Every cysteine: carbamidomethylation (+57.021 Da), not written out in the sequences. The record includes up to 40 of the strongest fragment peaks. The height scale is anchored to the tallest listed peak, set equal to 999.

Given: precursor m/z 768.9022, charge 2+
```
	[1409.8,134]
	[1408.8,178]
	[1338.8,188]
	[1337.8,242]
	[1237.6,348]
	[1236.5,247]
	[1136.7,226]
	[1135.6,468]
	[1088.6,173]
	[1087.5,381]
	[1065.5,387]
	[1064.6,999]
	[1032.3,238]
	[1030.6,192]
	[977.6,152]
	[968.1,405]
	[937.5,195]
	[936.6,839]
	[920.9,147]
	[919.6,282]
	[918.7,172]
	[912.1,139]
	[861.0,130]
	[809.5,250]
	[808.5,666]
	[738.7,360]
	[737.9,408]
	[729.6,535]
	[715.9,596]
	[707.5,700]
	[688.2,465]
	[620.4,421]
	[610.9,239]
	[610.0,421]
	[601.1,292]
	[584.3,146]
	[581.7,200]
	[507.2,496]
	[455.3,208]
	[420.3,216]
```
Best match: KATTAQQTSLSSGTR
Estimated confidence: 99%
Elemental formula: C61H109N21O25
Precursor mass error: -0.3 ppm
Bond coverage: 11 of 14
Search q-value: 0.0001
Protein: SURP and G-patch domain-containing protein 2 (Sugp2, Q8CH09)
Species: Mus musculus
Measured neutral mass: 1535.790 Da
Residues whose order the peaks leave open: S12-R15
Identified fragments: 420.3 = y4, 455.3 = b5-H2O, 507.2 = y5, 584.3 = b6-NH3, 620.4 = y6, 707.5 = y7, 729.6 = b7, 808.5 = y8, 809.5 = y8 13C, 919.6 = y9-NH3, 936.6 = y9, 937.5 = y9 13C, 1030.6 = b10, 1064.6 = y10, 1065.5 = y10 13C, 1135.6 = y11, 1136.7 = y11 13C, 1236.5 = y12, 1337.8 = y13, 1338.8 = y13 13C, 1408.8 = y14, 1409.8 = y14 13C

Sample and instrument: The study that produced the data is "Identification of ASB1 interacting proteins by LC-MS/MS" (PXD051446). Source species: Mus musculus. Experimental condition: material: testis; treatment: anti-ASB1 immunoprecipitation; extract: immunoprecipitate, in-gel tryptic digest. The protease used was trypsin. Spectrometer: LTQ Orbitrap Velos. Fragment masses are of low resolution, good to about 0.5 m/z.